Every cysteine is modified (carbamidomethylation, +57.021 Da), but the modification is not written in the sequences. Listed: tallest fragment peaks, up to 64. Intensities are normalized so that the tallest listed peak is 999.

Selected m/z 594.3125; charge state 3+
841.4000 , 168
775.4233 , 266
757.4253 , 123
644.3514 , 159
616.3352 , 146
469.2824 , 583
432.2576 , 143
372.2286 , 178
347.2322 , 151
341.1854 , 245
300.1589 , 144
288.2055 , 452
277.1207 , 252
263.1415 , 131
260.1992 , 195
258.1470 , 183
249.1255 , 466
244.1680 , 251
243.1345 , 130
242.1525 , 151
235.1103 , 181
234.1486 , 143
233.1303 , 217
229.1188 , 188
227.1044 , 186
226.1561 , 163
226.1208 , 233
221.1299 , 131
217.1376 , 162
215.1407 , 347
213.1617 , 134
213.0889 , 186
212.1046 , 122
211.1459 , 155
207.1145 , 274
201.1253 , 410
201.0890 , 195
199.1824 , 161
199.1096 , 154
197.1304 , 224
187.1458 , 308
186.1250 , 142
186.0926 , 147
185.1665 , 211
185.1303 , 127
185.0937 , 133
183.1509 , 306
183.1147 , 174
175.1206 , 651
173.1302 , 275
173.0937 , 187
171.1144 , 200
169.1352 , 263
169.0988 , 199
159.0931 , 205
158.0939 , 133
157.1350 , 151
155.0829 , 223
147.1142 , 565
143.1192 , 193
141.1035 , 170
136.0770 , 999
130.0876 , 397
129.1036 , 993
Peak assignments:
* 147.1142 = y1 +K
* 372.2286 = y3 +PQ
* 469.2824 = y4 +P
* 226.1561 = b2 +KP
* 775.4233 = b6
* 129.1036 = y1-H2O
* 130.0876 = y1-NH3
* 258.1470 = y2-NH3
* 136.0770 = Imm-Y
* 159.0931 = Imm-W
Match: KPWLSYPYYNPPQK (probable)
Formula: C88H121N19O21
Intensity explained: 29%
Backbone bonds with an ion: 5 of 13
Neutral mass: 1779.916 Da
Order taken from the database: K1-P2, W3-Y6, P7-N10, P12-Q13

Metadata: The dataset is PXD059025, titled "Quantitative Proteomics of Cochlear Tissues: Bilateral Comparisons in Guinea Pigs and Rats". Organisms in this study: Rattus norvegicus and Cavia porcellus. Experimental condition: run type: fraction series; material: cochlea (whole tissue); health: healthy; extract: SDS-PAGE in-gel trypsin digest; fraction: gel slice 4. The digest was prepared with trypsin. Mass spectrometer Q Exactive, fragmentation HCD.